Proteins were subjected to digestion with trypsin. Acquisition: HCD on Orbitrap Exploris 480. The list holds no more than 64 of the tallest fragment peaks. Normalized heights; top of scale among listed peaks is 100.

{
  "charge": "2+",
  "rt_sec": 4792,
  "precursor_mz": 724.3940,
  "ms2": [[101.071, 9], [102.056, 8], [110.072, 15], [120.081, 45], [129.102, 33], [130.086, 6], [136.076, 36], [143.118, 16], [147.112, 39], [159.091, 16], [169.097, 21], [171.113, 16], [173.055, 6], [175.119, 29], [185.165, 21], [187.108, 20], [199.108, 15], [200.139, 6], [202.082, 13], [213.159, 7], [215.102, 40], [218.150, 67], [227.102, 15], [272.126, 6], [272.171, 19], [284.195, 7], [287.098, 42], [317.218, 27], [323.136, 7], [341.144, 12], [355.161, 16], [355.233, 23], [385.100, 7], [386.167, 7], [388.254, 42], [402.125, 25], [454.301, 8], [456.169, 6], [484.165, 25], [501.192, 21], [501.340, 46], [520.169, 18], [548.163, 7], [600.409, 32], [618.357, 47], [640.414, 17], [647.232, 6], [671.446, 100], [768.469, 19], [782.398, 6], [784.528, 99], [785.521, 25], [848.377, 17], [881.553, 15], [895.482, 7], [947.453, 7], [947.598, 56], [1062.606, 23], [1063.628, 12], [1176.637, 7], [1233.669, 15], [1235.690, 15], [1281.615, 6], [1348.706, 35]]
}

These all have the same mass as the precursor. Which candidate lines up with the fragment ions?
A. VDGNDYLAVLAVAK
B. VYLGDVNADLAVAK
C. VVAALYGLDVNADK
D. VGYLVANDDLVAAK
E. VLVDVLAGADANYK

Which one? A, VDGNDYLAVLAVAK. Matched b and y ions per candidate: 18 for A, 7 for B, 3 for C, 6 for D and 3 for E.

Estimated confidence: very strong
Peak annotations: 129.102 (y(1)-H2O+), 130.086 (y(1)-NH3+), 136.076 (immonium Y), 143.118 (internal AV-CO), 147.112 (y(1)+), 171.113 (internal AV), 173.055 (internal DG), 185.165 (internal VL-CO), 187.108 (a(2)+), 200.139 (y(2)-H2O+), 213.159 (internal VL), 215.102 (b(2)+), 218.150 (y(2)+), 272.126 (b(3)+), 284.195 (internal LAV), 287.098 (internal DGN), 317.218 (y(3)+), 355.233 (internal AVLA), 386.167 (b(4)+), 388.254 (y(4)+), 402.125 (internal DGND), 484.165 (b(5)-NH3+), 501.192 (b(5)+), 501.340 (y(5)+), 600.409 (y(6)+), 647.232 (b(6)-NH3+), 671.446 (y(7)+), 784.528 (y(8)+), 848.377 (b(8)+), 947.453 (b(9)+), 947.598 (y(9)+), 1062.606 (y(10)+), 1233.669 (y(12)+), 1348.706 (y(13)+)